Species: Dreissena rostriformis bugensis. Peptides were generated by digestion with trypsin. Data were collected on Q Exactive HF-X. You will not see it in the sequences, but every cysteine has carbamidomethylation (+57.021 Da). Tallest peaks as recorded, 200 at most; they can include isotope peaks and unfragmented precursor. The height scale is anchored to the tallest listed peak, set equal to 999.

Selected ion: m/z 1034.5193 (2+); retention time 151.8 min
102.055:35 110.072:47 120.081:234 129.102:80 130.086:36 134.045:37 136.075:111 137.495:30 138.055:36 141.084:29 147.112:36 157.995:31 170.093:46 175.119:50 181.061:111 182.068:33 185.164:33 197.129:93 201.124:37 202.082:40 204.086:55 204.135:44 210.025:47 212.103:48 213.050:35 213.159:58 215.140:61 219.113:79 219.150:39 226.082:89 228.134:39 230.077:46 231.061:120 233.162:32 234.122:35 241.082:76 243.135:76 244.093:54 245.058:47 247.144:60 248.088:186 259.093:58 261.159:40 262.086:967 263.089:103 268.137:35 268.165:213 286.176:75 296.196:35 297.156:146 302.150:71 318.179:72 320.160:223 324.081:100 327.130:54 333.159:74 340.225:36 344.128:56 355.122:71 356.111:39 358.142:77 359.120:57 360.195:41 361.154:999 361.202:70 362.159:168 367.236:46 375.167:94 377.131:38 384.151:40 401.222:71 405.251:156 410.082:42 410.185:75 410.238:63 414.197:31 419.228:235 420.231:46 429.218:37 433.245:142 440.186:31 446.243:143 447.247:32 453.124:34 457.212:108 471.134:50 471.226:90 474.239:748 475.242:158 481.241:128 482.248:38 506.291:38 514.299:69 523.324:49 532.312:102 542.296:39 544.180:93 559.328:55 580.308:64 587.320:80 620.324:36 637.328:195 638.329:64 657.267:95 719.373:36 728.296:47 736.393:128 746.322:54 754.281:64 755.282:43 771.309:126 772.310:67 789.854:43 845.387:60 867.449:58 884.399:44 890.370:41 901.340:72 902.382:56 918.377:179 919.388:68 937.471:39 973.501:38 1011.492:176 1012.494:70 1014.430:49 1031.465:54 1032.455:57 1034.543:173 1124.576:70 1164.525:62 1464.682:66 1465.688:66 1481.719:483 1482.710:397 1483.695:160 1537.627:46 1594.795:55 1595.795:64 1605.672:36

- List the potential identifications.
  NM[+15.9949]VIIPEMIGSMVGVYNGK, high

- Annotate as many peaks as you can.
  b3 361.154, b2 262.086, b4 474.239, y14 1481.719, y14 13C 1482.710, int. VGVY 419.228, int. GVY 320.160, y6 637.328, y10 1011.492, b3 13C 362.159, b4 13C 475.242, b3-CH4SO 297.156, a4 446.243, y4 481.241, y7 736.393, imm Y 136.075, b4-NH3 457.212, b2 13C 263.089, int. GSMV 375.167, int. IPEM 471.226, y1-H2O 129.102, b5 587.320, int. PEM 358.142, a3 333.159, y3 318.179, int. MIG 302.150, y10 13C 1012.494, y11 1124.576, y14-NH3 13C 1465.688, y14-NH3 1464.682, y5 580.308, y6 13C 638.329, y15 13C 1595.795, b4-CH4SO 410.238, y8 867.449, int. VI 213.159, b3-NH3 344.128, a5 559.328, y15 1594.795, b5-CH4SO 523.324, b2-NH3 245.058, int. VGVY 13C 420.231, y2 204.135, int. M[+15.9949]VI 360.195, y4 13C 482.248, y7-NH3 719.373, y1-NH3 130.086, y1 147.112, imm E 102.055, int. VI-CO 185.164, a4 13C 447.247

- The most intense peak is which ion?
  m/z 361.154, ion b3, the first 3 residues (NMV), charge 1+.

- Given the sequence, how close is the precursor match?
  m/z calculated: 1034.5174. Resulting error: +1.8 ppm.